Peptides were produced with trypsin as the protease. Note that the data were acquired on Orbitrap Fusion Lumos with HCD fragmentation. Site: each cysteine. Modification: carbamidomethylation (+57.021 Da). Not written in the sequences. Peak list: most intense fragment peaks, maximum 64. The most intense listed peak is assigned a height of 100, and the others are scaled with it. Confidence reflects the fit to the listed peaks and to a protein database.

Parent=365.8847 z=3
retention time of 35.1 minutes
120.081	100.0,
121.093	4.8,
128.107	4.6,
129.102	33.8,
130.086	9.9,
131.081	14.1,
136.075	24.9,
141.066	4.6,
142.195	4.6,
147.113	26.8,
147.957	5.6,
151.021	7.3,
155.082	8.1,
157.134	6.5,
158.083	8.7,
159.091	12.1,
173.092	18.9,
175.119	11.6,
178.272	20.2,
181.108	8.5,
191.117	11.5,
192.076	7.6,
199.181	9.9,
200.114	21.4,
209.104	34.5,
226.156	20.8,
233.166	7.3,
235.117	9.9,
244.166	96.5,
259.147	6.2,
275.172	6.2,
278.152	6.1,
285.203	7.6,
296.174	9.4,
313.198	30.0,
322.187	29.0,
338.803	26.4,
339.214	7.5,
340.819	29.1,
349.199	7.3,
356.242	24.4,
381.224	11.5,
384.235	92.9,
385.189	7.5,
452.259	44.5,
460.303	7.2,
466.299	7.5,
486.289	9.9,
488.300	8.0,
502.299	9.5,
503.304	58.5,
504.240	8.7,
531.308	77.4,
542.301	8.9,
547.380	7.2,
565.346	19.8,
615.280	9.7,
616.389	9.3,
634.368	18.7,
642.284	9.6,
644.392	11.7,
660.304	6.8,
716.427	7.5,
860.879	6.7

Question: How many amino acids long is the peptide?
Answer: 9 residues in total.

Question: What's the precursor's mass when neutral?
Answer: Result 1094.632 Da; calc: (m/z − 1.00728) × 3.

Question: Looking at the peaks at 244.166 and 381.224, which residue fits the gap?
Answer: That is a gap of 137.058, so it matches histidine (H) (residue mass 137.059).

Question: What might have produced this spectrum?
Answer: (carb)-RLAFIAHPK
Match confidence: probable

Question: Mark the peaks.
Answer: 147.113: y1, 244.166: y2, 381.224: y3, 191.117: y3++, 452.259: y4, 565.346: y5, 200.114: b1, 313.198: b2, 384.235: b3, 531.308: b4, 644.392: b5, 129.102: y1-H2O, 130.086: y1-NH3, 226.156: y2-H2O, 296.174: b2-NH3, 285.203: a2, 356.242: a3, 616.389: a5, 181.108: internal-AH-CO, 209.104: internal-AH, 235.117: internal-HP, 322.187: internal-IAH, 120.081: immonium F

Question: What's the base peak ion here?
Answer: The ion at m/z 120.081 is immonium F, corresponding to the immonium ion of phenylalanine.